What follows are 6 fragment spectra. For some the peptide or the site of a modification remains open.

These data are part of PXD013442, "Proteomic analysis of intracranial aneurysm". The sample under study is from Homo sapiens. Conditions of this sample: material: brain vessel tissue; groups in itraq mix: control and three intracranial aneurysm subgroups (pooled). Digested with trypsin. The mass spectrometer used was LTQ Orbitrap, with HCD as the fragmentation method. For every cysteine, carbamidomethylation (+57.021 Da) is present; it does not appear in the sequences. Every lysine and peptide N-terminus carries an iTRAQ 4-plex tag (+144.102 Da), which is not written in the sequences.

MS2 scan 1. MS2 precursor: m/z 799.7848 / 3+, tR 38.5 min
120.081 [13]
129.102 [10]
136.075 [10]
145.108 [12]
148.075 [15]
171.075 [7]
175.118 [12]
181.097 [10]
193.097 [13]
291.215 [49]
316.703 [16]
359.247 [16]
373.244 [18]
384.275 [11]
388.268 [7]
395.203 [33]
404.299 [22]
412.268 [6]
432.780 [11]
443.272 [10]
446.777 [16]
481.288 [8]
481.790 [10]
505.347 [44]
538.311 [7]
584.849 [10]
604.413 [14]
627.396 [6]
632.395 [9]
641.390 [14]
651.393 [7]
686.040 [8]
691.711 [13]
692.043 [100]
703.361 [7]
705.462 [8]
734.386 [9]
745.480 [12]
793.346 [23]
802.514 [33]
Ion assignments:
291.22  y1
404.30  y2
505.35  y3
604.41  y4
705.46  y5
802.51  y6
632.40  b3
316.70  b3^2
745.48  b4
373.24  b4^2
446.78  b5^2
734.39  b11^2
481.29  b6-18^2
120.08  immonium F
145.11  whole tag
481.79  b6-18^2 13C
Shortlist:
1. KSQIFSTASDNQPTVTIK - 99%
Formula: C97[13C]9H177N26[15N]3O33
Monoisotopic mass: 2396.3277 Da
Intensity explained: 44%

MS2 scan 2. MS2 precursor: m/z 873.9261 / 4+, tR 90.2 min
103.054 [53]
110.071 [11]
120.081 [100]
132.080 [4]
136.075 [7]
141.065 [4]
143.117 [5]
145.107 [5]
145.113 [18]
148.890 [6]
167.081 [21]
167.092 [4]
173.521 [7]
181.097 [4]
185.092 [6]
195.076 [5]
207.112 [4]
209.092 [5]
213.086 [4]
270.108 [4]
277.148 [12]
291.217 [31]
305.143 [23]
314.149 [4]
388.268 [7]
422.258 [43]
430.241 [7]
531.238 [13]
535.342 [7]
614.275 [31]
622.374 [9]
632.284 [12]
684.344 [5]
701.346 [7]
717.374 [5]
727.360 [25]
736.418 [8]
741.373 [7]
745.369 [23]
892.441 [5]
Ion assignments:
291.22  y1
422.26  y2
535.34  y3
622.37  y4
736.42  y5
684.34  y10^2
741.37  y25^4
305.14  b1
531.24  b3
632.28  b4
745.37  b5
892.44  b6
614.28  b4-18
727.36  b5-18
277.15  a1
717.37  a5
167.08  internal PS-18
185.09  internal PS
110.07  immonium H
120.08  immonium F
136.08  immonium Y
Shortlist:
1. CPETLFQPSFIGM(ox)ESAGIHETTYNSIMK - 90%
Formula: C148[13C]6H238N36[15N]2O48S3
Monoisotopic mass: 3491.6655 Da
Intensity explained: 72%

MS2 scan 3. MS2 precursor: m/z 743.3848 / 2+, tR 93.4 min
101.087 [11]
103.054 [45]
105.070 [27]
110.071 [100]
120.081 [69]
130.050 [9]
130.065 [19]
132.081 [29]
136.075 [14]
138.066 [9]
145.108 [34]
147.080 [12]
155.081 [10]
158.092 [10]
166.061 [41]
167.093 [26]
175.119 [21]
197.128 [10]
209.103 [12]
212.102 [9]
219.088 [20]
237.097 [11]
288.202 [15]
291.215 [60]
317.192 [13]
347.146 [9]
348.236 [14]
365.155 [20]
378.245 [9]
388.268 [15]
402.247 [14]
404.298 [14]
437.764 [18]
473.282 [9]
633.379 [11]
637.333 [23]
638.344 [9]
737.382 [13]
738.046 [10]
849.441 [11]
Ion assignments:
175.12  y1
849.44  y6
637.33  b4
158.09  y1-17
120.08  immonium F
136.08  immonium Y
145.11  whole tag
Shortlist:
1. YITDWQNVFR - 60%

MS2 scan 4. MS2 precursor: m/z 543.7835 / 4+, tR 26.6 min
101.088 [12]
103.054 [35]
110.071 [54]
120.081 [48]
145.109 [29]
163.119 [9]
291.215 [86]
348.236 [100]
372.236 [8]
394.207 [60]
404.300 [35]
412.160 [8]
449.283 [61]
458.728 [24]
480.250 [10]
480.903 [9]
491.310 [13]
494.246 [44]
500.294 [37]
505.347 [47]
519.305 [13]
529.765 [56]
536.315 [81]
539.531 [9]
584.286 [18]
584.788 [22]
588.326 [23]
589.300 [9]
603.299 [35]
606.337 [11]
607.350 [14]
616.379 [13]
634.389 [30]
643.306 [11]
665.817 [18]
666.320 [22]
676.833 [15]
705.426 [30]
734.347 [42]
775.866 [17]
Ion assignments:
291.22  y1
404.30  y2
505.35  y3
634.39  y4
705.43  y5
372.24  b2
519.31  b3
606.34  b4
584.29  b9^2
665.82  b10^2
734.35  b11^2
616.38  y4-18
588.33  b4-18
491.31  a3
539.53  precursor-17^4
110.07  immonium H
120.08  immonium F
145.11  whole tag
584.79  b9^2 13C
666.32  b10^2 13C
Shortlist:
1. LNFSHGTHEYHAETIK - 99%
Formula: C92[13C]6H146N26[15N]2O28
Monoisotopic mass: 2171.1003 Da
Intensity explained: 47%

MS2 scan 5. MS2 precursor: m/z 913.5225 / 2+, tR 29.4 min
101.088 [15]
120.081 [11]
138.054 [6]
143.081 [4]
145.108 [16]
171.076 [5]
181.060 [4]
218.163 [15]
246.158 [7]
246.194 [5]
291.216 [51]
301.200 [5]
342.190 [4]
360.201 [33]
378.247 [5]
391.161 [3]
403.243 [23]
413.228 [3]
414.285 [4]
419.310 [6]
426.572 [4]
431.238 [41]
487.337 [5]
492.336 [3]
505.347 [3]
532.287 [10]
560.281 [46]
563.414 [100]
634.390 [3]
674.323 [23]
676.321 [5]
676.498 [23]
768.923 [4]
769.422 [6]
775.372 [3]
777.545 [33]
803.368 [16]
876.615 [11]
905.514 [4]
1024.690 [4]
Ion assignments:
291.22  y1
563.41  y2
676.50  y3
777.55  y4
876.62  y5
246.16  b1
360.20  b2
431.24  b3
560.28  b4
674.32  b5
803.37  b6
342.19  b2-18
413.23  b3-18
218.16  a1
403.24  a3
532.29  a4
775.37  a6
391.16  internal NEF
487.34  internal TIK
120.08  immonium F
145.11  whole tag
Shortlist:
1. TNAENEFVTIKK - 99%
Formula: C73[13C]9H136N19[15N]3O24
Monoisotopic mass: 1825.0311 Da
Intensity explained: 83%

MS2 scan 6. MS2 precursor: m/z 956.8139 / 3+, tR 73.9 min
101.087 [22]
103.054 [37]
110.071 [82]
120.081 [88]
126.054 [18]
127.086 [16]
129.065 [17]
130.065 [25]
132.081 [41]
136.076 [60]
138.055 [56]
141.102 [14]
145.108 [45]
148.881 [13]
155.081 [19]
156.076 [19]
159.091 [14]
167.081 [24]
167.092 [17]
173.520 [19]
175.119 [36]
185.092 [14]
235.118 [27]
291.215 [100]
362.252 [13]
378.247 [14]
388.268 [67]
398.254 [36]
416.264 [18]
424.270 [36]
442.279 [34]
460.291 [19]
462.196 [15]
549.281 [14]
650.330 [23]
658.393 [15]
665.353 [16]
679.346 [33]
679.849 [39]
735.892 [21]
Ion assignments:
175.12  y1
549.28  y4
650.33  y5
460.29  b3
658.39  b5
679.35  b11^2
735.89  b12^2
442.28  b3-18
110.07  immonium H
136.08  immonium Y
145.11  whole tag
679.85  b11^2 13C
Shortlist:
1. LTTPTYGDLNHLVSATM(ox)SGVTTCLR - 90%
Formula: C119[13C]3H202N33[15N]O41S2
Monoisotopic mass: 2867.4279 Da
Intensity explained: 34%